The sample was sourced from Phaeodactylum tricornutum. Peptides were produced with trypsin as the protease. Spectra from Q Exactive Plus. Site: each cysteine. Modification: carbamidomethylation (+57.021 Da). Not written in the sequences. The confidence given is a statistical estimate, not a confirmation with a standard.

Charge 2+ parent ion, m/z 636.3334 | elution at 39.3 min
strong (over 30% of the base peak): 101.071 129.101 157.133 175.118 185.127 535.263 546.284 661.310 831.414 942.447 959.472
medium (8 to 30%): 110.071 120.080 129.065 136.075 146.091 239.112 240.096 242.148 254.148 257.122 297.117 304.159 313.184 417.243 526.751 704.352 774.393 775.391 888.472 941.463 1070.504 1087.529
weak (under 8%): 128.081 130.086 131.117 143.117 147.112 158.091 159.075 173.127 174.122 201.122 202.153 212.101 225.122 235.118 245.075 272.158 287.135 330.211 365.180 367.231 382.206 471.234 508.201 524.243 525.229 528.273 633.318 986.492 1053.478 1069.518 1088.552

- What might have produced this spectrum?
  - ALQQGLDELER (99%)

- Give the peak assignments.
  * 101.071 = imm(Q)
* 157.133 = a2
* 158.091 = y1-NH3
* 175.118 = y1
* 185.127 = b2
* 242.148 = int LQ
* 245.075 = int DE
* 257.122 = int QQ
* 287.135 = y2-NH3
* 304.159 = y2
* 313.184 = b3
* 417.243 = y3
* 471.234 = y8-H2O++
* 528.273 = y4-H2O
* 535.263 = y9-H2O++
* 546.284 = y4
* 661.310 = y5
* 774.393 = y6
* 831.414 = y7
* 941.463 = y8-H2O
* 942.447 = y8-NH3
* 959.472 = y8
* 1069.518 = y9-H2O
* 1070.504 = y9-NH3
* 1087.529 = y9
Looks chimeric with: LASILAATNEAAK (2+), giving y1 147.112, b3 272.158, y6 633.318, y7 704.352, y8 775.391, y9 888.472